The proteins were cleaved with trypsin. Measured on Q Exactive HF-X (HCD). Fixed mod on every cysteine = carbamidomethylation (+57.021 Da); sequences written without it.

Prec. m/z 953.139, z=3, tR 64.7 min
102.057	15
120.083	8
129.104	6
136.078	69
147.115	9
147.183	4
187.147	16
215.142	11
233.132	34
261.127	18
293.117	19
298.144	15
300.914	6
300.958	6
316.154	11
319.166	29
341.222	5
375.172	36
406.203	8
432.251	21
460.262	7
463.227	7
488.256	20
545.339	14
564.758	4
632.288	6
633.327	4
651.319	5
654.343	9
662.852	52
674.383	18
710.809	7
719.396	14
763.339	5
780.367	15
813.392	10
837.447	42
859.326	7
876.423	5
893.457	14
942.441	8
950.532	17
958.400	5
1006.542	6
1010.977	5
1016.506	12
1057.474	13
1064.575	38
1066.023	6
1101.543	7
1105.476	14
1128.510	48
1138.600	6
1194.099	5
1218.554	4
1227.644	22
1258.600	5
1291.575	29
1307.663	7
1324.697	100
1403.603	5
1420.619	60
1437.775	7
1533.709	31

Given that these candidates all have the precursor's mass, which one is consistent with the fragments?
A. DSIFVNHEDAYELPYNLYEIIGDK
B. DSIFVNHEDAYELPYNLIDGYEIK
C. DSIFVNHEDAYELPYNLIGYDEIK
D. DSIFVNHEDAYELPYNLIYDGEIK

A, peptide DSIFVNHEDAYELPYNLYEIIGDK. Matched ions (b and y): 24 for A, 21 for B, 21 for C and 21 for D.

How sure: 99%
Peak assignments:
y11: 1324.70
imm(Y): 136.08
b12: 1420.62
y11^2: 662.85
b10: 1128.51
y7: 837.45
y9: 1064.58
int(PYN): 375.17
int(PY-CO): 233.13
b13: 1533.71
b11: 1291.58
y3: 319.17
y10: 1227.64
y4: 432.25
int(LPYN): 488.26
int(YE): 293.12
y6: 674.38
int(PY): 261.13
y8: 950.53
b3-H2O: 298.14
int(PYNLYE): 780.37
imm(E): 102.06
y5: 545.34
y12^2: 719.40
b9: 1057.47
b3: 316.15
y11-NH3^2: 654.34
y1: 147.12
imm(F): 120.08
b8: 942.44
int(YEL): 406.20
b12^2: 710.81
y12: 1437.78
y11-NH3: 1307.66
b4: 463.23
y1-H2O: 129.10
b12-NH3: 1403.60
int(PYNLY): 651.32
b17^2: 1010.98
b10^2: 564.76